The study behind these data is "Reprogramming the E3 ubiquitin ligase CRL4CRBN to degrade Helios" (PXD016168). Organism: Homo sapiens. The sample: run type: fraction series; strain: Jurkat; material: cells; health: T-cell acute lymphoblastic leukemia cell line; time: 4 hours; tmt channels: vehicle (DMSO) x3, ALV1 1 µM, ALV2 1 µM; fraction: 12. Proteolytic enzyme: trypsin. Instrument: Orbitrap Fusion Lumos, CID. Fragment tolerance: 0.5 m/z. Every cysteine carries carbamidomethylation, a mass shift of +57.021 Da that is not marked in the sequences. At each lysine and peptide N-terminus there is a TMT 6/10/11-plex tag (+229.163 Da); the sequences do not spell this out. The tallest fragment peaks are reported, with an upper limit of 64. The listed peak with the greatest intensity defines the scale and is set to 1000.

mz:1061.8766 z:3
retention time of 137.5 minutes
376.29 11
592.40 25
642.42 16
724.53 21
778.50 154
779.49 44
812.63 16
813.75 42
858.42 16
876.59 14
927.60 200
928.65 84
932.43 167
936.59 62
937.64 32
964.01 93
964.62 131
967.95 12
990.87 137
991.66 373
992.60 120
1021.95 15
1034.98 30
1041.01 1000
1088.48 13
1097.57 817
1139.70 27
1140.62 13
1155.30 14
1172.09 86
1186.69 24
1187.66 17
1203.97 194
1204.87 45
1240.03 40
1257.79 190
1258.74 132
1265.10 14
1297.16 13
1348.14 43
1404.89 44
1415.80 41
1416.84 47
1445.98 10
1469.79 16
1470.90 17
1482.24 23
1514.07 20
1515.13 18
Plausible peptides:
* M[Oxidation]ISEGLDPDLLERPDAPVPDGESEK (99%)
Modified residues: oxidation on M1
Molecular formula: C131[13C]8H225N31[15N]2O49S
Theoretical neutral mass: 3182.6059 Da
Matched intensity: 36%
Bonds covered: 9 of 24
Protein match: WASH complex subunit 3 (WASHC3, Q9Y3C0)
Location: 156-180
Organism: Homo sapiens
Observed mass: 3182.608 Da
Residues whose order the peaks leave open: S3-E4, G5-D7, P8-E12, R13-D15, P17-D20, G21-E22, S23-K25
Fragment ions: 592.40 -> y3, 778.50 -> y5, 779.49 -> y5 isotope, 813.75 -> y13 2+, 936.59 -> y24 3+, 964.01 -> b15 2+, 990.87 -> b16-H2O 2+ or y16 2+, 991.66 -> b7, 992.60 -> b7 isotope, 1186.69 -> y9, 1187.66 -> y9 isotope, 1203.97 -> b20 2+, 1240.03 -> y21 2+, 1257.79 -> y10, 1258.74 -> y10 isotope, 1348.14 -> y23 2+